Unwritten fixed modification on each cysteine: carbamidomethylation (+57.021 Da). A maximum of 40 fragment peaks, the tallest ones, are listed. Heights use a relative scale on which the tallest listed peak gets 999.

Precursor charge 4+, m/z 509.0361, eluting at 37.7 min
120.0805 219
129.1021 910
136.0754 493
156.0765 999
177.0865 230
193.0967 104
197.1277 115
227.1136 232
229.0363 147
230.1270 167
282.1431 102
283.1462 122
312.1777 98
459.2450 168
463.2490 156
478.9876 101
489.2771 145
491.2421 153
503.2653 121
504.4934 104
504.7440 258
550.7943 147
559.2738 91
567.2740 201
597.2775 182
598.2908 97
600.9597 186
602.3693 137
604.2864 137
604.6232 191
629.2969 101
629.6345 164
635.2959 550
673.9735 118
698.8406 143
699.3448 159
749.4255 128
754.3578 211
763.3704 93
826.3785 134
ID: KATSTRAQQQLAFLEGRK
Probability correct: 0.60
Could also be: none of these [0.40]
Assigned peaks: imm. F = 120.0805, y1-H2O = 129.1021, y4 = 489.2771, b10++ = 550.7943, y5 = 602.3693, y6 = 749.4255

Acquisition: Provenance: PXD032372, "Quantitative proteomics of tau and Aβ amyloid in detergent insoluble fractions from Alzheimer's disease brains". The sample was taken from Homo sapiens. The sample: material: frontal cortex; clinical group: Alzheimer's disease. Enzyme used for proteolysis: Lys-N. Instrument: Orbitrap Eclipse (fragmentation by HCD).